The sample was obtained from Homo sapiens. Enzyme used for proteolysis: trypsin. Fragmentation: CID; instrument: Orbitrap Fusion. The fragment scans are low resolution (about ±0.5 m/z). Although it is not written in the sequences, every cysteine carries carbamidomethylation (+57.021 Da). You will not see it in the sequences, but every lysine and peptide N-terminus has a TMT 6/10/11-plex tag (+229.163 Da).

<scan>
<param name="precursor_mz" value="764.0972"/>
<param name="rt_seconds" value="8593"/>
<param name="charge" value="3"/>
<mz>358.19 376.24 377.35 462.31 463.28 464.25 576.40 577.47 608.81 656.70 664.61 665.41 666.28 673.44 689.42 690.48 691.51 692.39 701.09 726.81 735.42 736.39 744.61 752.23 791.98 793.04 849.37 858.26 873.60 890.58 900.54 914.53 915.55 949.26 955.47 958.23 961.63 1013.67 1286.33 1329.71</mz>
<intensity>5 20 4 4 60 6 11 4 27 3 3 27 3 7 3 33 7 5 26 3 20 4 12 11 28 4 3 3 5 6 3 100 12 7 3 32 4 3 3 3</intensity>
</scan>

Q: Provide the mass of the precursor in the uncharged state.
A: Neutral mass = 3 × (m/z − 1.00728) = 2289.270 Da.

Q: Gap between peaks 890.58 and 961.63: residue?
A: The spacing of 71.05 matches alanine (A), whose residue mass is 71.04.

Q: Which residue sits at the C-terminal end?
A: K = lysine.

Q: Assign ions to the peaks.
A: b(1) 358.19; y(1) 376.24; y(1) iso1 377.35; y(2) 463.28; y(2) iso1 464.25; y(3) 576.40; y(3) iso1 577.47; b(9)²⁺ 608.81; b(10)²⁺ 665.41; y(4)-NH3 673.44; y(4) 690.48; y(4) iso1 691.51; b(11)²⁺ 701.09; b(12)-H2O²⁺ 735.42; b(12)²⁺ 744.61; b(13)-H2O²⁺ 791.98; y(6)-NH3 873.60; y(6) 890.58; b(15)²⁺ 914.53; b(7) 955.47; b(16)²⁺ 958.23; y(7) 961.63; b(10) 1329.71

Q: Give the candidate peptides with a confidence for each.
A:
- QPNSGIENFLASLNISK, probability 99%

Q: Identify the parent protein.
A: 5'-3' exoribonuclease 1 (XRN1, Q8IZH2), residues 1313 to 1329.

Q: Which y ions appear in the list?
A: y1, y2, y3, y4, y6 and y7.

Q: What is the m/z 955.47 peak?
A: Peak m/z 955.47 -> b(7): the first 7 residues (QPNSGIE), charge 1+.